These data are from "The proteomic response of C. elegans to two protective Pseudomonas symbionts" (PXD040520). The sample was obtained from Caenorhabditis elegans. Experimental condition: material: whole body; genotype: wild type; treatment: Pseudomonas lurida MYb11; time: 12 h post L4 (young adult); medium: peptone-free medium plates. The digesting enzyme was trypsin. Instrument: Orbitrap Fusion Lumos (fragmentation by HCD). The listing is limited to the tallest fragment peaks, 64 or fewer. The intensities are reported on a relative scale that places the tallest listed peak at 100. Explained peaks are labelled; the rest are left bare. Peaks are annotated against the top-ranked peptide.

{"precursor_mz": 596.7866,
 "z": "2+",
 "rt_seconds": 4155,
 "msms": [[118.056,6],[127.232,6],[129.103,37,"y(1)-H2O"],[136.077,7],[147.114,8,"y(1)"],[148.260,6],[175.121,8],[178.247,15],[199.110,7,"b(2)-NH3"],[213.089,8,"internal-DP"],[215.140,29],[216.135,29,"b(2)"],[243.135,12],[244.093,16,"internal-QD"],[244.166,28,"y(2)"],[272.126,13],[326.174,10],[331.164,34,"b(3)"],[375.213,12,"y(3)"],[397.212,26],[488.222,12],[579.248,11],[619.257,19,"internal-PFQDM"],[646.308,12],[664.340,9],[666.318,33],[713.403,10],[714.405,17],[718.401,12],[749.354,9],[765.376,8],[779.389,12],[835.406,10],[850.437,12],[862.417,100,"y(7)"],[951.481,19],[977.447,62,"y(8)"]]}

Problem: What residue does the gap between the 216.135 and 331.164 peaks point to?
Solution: The interval measures 115.029 and matches aspartate (D), residue mass 115.027.

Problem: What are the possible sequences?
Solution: {"SKDPFQDMPK": "99%"}

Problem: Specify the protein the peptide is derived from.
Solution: Probable elongation factor 1-gamma (eef-1G, P54412), residues 239 to 248.